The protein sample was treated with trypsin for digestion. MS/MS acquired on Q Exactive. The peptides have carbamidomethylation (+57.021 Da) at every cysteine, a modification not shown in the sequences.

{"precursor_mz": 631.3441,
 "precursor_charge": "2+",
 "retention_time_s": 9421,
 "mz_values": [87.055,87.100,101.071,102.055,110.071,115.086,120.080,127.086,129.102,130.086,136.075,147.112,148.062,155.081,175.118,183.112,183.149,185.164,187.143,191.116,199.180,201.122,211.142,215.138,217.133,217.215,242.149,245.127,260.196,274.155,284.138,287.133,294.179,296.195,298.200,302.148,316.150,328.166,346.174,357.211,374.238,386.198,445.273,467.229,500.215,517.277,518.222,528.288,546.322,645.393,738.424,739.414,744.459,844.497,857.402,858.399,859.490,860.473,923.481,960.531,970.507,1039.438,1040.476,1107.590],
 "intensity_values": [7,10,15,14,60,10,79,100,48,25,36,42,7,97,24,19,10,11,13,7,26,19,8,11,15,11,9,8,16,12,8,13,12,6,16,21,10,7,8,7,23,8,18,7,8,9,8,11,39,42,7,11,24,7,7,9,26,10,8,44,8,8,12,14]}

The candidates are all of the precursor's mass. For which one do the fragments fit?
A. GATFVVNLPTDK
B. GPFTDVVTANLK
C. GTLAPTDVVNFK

B

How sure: 99%
Ions assigned:
87.055: N immonium
120.080: F immonium
127.086: a2+
129.102: y1-H2O+
130.086: y1-NH3+
147.112: y1+
155.081: b2+
183.112: int. VT-H2O
201.122: int. VT
217.133: int. PF-CO
245.127: int. PF
260.196: y2+
274.155: a3+
284.138: b3-H2O+
287.133: int. TAN
302.148: b3+
316.150: int. TDV
328.166: int. PFT-H2O
346.174: int. PFT
357.211: y3-NH3+
374.238: y3+
445.273: y4+
500.215: b5-H2O+
518.222: b5+
546.322: y5+
645.393: y6+
744.459: y7+
859.490: y8+
960.531: y9+
1107.590: y10+